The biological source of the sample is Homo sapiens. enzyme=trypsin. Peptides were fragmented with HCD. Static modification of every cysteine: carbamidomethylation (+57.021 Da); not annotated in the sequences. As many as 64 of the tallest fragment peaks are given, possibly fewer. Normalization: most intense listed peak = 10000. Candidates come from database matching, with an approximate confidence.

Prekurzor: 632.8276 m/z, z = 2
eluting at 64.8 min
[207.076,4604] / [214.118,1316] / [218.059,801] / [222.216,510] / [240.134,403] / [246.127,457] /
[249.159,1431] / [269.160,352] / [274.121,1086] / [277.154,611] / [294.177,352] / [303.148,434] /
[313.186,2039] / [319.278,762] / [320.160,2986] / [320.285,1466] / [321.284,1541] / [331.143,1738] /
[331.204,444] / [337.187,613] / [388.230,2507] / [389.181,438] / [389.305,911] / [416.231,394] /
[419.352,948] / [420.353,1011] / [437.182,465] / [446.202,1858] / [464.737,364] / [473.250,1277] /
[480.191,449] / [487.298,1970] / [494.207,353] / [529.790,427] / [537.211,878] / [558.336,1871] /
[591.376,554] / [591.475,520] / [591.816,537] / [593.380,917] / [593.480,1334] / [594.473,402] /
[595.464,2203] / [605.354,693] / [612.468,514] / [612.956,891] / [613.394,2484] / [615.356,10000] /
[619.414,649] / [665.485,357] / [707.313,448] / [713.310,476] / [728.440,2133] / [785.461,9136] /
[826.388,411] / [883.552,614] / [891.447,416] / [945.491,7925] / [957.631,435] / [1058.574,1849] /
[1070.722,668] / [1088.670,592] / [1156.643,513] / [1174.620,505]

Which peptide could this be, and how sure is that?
{"[Carbamyl]-YLCGLGAVGGVR": "confident"}

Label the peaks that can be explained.
ion	m/z
y3 +GVR	331.204
y4 +G	388.230
y5 +V	487.298
y6 +A	558.336
y7 +G	615.356
y8 +L	728.440
y9 +G	785.461
y10 +C	945.491
y10^2	473.250
y11 +L	1058.574
y11^2	529.790
b1 +[Carbamyl]-Y	207.076
b2 +L	320.160
b3 +C	480.191
b4 +G	537.211
b6 +LG	707.313
y10-17^2	464.737
internal VGG	214.118
internal CG	218.059
internal LC-28	246.127
internal LC	274.121
internal VGGV	313.186
internal LCG	331.143